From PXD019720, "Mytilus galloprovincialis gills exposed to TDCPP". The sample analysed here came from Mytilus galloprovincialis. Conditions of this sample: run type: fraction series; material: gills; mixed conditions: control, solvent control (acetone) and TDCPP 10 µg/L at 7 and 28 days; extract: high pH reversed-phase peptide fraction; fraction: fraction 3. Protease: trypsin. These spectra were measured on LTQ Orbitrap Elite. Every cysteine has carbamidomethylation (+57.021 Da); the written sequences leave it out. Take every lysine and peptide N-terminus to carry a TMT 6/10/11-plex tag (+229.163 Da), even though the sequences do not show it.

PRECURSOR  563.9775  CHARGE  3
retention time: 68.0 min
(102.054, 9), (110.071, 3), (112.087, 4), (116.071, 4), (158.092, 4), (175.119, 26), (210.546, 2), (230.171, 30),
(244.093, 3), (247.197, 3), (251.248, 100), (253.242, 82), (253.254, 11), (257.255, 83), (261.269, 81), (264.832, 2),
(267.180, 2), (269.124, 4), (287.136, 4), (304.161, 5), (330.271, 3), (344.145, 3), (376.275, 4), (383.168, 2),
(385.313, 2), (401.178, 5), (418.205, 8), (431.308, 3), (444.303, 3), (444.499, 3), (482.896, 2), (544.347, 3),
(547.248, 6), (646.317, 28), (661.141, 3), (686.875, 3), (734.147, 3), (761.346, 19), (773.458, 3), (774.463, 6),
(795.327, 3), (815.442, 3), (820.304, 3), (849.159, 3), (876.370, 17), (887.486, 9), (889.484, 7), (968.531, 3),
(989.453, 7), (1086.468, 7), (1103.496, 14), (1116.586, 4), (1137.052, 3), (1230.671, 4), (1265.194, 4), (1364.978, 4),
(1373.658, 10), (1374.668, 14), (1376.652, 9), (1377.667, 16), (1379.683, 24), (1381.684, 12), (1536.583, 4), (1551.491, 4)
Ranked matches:
- KNLDDVENER (high)
PTMs: only the fixed ones
Elemental formula: C65[13C]8H122N18[15N]2O25
Mass error: +0.5 ppm
Matched intensity: 25%
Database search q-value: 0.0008
Organism: Mytilus galloprovincialis
Measured neutral mass: 1688.911 Da
Order not fixed by the main ion series: none
Assigned peaks: y1 +R (175.119) | y2 +E (304.161) | y3 +N (418.205) | y4 +E (547.248) | y5 +V (646.317) | y6 +D (761.346) | y7 +D (876.370) | y8 +L (989.453) | y9 +N (1103.496) | y1-NH3 (158.092) | y2-NH3 (287.136) | y3-NH3 (401.178) | y9-NH3 (1086.468) | imm E (102.054) | imm R-NH3 (112.087) | cleaved tag (230.171)